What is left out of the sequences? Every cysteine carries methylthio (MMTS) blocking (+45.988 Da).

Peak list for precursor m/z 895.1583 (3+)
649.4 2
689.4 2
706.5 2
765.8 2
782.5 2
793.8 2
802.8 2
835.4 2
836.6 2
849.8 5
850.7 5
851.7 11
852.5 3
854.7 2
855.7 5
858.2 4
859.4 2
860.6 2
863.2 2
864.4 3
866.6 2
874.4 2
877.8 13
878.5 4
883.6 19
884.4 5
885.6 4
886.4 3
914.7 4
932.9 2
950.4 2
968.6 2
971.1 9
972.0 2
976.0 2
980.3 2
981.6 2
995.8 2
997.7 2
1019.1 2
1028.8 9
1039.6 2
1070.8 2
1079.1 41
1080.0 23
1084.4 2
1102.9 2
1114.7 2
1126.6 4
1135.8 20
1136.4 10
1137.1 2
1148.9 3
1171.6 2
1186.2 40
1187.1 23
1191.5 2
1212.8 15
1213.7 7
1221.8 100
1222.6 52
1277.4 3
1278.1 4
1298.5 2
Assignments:
851.7 y23-H2O^3+
914.7 y16^2+
1028.8 y18^2+
1079.1 y19^2+
1135.8 y20^2+
1186.2 y21^2+
1212.8 y22-H2O^2+
1221.8 y22^2+
Putative peptide: LQATITDLELSLDVANKNNLELQK
Estimated confidence: 99%
Molecular formula: C116H199N31O41; Precursor error: +3.4 ppm; Intensity explained: 46%; Cleavages seen: 6 of 23; Source protein: Myosin tail domain-containing protein (BEMITA_LOCUS10627, A0A9P0ADE7); Protein's organism: Bemisia tabaci

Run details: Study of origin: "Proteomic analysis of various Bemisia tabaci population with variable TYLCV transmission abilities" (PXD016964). Species: Bemisia tabaci. Conditions of this sample: material: whole adult insects; medium: cotton seedlings. Digestion was done with trypsin. Instrument: LTQ Orbitrap Velos. The fragment scans are low resolution (about ±0.5 m/z).